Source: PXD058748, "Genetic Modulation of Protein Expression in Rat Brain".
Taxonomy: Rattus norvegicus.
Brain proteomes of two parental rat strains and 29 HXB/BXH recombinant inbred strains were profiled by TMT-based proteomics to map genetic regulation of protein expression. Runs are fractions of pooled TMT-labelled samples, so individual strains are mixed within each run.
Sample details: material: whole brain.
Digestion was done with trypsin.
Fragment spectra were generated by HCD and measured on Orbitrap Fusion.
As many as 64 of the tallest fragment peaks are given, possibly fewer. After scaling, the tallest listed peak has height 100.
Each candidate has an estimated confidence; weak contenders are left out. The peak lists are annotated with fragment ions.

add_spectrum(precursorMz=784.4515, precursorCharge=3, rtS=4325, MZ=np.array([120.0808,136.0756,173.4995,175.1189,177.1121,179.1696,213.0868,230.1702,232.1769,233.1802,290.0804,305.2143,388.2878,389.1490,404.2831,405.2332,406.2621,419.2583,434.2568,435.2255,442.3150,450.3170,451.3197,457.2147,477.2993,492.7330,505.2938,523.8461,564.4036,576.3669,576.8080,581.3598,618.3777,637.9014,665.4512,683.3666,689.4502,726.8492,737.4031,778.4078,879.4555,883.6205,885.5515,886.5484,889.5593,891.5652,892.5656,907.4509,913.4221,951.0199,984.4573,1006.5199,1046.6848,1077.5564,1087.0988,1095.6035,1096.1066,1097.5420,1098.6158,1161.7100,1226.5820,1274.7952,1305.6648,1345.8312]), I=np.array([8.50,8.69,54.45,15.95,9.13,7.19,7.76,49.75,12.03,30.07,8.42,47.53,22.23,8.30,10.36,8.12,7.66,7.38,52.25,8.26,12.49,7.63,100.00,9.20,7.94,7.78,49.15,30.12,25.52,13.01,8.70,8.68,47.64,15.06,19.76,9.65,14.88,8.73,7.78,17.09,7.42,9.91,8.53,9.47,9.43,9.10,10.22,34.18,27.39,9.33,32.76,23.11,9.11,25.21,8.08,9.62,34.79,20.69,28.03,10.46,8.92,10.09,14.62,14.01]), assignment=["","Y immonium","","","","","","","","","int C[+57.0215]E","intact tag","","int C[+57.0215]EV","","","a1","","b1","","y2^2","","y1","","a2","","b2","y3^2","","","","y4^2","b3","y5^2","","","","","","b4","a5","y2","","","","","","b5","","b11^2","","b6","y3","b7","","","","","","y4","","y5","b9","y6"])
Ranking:
#1 [+304.2071]-EAIC[+57.0215]EVALDYK[+304.2071]K[+304.2071], probability 99%
Calculated mass: 2350.3388 Da | Matched intensity: 49% | Cleavages seen: 11 of 11 | Species: Rattus norvegicus | Neutral mass: 2350.333 Da